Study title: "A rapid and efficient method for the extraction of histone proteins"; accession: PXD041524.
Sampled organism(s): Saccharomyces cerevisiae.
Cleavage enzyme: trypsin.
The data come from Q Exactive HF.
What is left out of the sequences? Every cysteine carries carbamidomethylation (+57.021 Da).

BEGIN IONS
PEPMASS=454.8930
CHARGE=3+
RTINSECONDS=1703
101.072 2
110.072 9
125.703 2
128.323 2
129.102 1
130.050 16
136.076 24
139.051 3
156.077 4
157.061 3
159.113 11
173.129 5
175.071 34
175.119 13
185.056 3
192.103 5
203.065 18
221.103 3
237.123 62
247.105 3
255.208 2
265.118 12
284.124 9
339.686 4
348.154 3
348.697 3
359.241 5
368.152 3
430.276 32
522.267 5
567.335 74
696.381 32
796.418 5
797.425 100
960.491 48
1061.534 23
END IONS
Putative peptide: DSVTYTEHAK[+56.0262]R
P(correct): 90%
Alternative assignments: none close
Modifications: propionylation on K10 | Formula: C58H91N17O21 | Calculated monoisotopic mass: 1361.6575 Da | Mass error: -0.3 ppm | Protein match: Histone H4 (HHF1, P02309) | Neutral mass: 1361.657 Da
Marked peaks:
y1: 175.12
y2: 359.24
y3: 430.28
y4: 567.34
y5: 696.38
y5++: 348.70
y6: 797.43
y7: 960.49
y8: 1061.53
b2: 203.07
y5-H2O++: 339.69
y8-H2O++: 522.27
b2-H2O: 185.06
b3-H2O: 284.12
a2: 175.07
internal-TY-CO: 237.12
internal-TY-H2O: 247.11
internal-TY: 265.12
immonium H: 110.07
immonium Y: 136.08